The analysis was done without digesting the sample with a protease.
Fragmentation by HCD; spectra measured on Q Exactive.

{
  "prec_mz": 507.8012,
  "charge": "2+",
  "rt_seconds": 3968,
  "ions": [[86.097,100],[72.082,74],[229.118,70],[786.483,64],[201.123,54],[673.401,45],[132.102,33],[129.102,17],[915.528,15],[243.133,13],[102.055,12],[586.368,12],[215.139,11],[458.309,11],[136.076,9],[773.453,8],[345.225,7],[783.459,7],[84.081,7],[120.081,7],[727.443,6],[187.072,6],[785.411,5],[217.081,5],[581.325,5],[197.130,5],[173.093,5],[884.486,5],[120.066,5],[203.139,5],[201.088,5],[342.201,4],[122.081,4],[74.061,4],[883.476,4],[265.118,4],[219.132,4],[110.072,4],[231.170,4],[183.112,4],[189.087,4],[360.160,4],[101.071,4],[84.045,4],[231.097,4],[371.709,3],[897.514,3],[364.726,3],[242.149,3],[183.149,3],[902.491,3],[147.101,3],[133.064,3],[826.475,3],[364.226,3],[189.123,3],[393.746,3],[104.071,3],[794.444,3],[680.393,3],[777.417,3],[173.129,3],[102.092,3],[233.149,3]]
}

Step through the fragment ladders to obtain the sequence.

The uncharged mass of the precursor at m/z 507.8012 (2+) is 1013.588 Da.

y series from the C-terminal end, starting value H2O + H+ (19.018):
y2 189.123: +170.105 = a gap, perhaps A + V, or G + L/I
y3 345.225: +156.102 = R
y4 458.309: +113.084 = L/I
y5 586.368: +128.059 = Q
y6 673.401: +87.033 = S
y7 786.483: +113.082 = L/I
y8 915.528: +129.045 = E
Intact peptide (MH+) less the final y ion: 99.07 = V

b ions, from the N-terminus, starting at a proton (1.007):
b2 229.118: +228.111 = a gap, perhaps D + L/I, or E + V, or M + P
b3 342.201: +113.083 = L/I
b? 826.475: +484.274 = a gap, not read here
Spacing between the final b ion and MH+ minus water: 170.11 = a gap, perhaps A + V, or G + L/I

These singly charged ions give only part of the sequence: VELSQLR{170.105}. L stands for leucine or isoleucine, which have the same mass.

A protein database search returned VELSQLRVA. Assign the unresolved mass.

170.105 Da is VA, whose residues add up to 170.106.
Its calculated mass is 1013.587 Da, and the precursor gives 1013.588.

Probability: 99%
Explained peaks: 86.097 immonium L/I | 72.082 immonium V | 229.118 b2 | 786.483 y7 | 201.123 a2 | 673.401 y6 | 915.528 y8 | 243.133 int. EL | 102.055 immonium E | 586.368 y5 | 215.139 int. EL-CO | 458.309 y4 | 345.225 y3 | 342.201 b3 | 101.071 immonium Q | 84.045 immonium E-H2O | 897.514 y8-H2O | 242.149 int. QL | 826.475 b7 | 189.123 y2 | 393.746 y7++